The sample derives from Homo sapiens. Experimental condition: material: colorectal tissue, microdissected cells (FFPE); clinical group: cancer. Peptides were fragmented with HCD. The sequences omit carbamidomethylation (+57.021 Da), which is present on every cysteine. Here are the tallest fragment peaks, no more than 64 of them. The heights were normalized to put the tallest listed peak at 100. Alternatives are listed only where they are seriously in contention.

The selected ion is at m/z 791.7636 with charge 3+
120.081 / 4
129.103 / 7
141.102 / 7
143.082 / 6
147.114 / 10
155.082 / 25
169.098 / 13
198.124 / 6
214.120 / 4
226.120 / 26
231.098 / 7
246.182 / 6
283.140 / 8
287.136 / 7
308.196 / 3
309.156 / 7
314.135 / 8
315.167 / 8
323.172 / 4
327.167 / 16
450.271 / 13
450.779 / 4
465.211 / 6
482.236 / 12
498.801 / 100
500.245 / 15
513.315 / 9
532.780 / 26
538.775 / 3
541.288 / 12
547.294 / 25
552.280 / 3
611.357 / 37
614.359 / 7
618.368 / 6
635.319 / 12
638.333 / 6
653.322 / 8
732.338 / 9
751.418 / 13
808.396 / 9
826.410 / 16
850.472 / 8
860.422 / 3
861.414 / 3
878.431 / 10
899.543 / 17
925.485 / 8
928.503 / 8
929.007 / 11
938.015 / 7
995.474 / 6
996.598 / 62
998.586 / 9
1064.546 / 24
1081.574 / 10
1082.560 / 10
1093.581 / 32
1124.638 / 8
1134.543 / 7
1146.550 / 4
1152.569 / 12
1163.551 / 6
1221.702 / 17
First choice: AAATGQPGTAPAGTPGAPPLAGMAIVK
Probability: 0.90
Modifications: none | Formula: C104H173N29O32S | Taxon: Homo sapiens | Neutral mass: 2372.269 Da | Order taken from the database: G5-Q6, P7-A10, P11-T14, G16-A17, P19-A21, G22-I25
Marked peaks:
- y1-H2O, 129.10
- AP-CO internal, 141.10
- b2, 143.08
- y1, 147.11
- PG internal, 155.08
- AP internal, 169.10
- QP-CO internal, 198.12
- b3, 214.12
- QP internal, 226.12
- y2, 246.18
- GQP internal, 283.14
- TGQ internal, 287.14
- PPL internal, 308.20
- b4, 315.17
- PGAP internal, 323.17
- PGTA internal, 327.17
- y9(2+), 450.27
- b6-H2O, 482.24
- y10(2+), 498.80
- b6, 500.25
- y13(2+), 611.36
- y6, 618.37
- b10-H2O, 808.40
- b10, 826.41
- y9, 899.54
- y21-H2O(2+), 928.50
- y21-NH3(2+), 929.01
- y10, 996.60
- y12, 1124.64
- b14-H2O, 1134.54
- b14, 1152.57
- y13, 1221.70